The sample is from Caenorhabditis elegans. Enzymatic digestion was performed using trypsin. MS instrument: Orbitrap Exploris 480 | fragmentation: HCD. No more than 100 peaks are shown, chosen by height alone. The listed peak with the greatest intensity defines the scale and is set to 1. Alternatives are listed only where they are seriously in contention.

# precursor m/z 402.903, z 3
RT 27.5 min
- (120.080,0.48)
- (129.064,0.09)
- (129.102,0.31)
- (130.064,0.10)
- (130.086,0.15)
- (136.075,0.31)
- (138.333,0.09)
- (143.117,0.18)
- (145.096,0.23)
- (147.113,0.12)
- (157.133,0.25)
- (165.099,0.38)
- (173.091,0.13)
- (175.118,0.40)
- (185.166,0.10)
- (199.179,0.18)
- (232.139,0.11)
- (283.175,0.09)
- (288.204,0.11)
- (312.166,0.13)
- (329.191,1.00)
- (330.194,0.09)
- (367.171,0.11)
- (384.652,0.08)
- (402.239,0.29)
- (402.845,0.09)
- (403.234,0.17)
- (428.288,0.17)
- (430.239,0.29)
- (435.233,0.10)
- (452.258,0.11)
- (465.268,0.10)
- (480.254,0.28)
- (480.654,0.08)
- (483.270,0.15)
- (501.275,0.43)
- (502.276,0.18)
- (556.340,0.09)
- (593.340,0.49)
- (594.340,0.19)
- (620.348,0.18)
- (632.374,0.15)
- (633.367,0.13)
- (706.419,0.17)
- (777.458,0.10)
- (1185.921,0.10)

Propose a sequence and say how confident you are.
1. AGTHILIATPGR: 99%

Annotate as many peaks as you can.
175.118 → y1 +R
232.139 → y2 +G
329.191 → y3 +P
165.099 → y3++
430.239 → y4 +T
501.275 → y5 +A
129.064 → b2 +AG
367.171 → b4 +TH
480.254 → b5 +I
593.340 → b6 +L
706.419 → b7 +I
777.458 → b8 +A
312.166 → y3-NH3
483.270 → y5-H2O
452.258 → a5
145.096 → internal-AT-CO
173.091 → internal-AT
330.194 → y3 iso1
502.276 → y5 iso1
594.340 → b6 iso1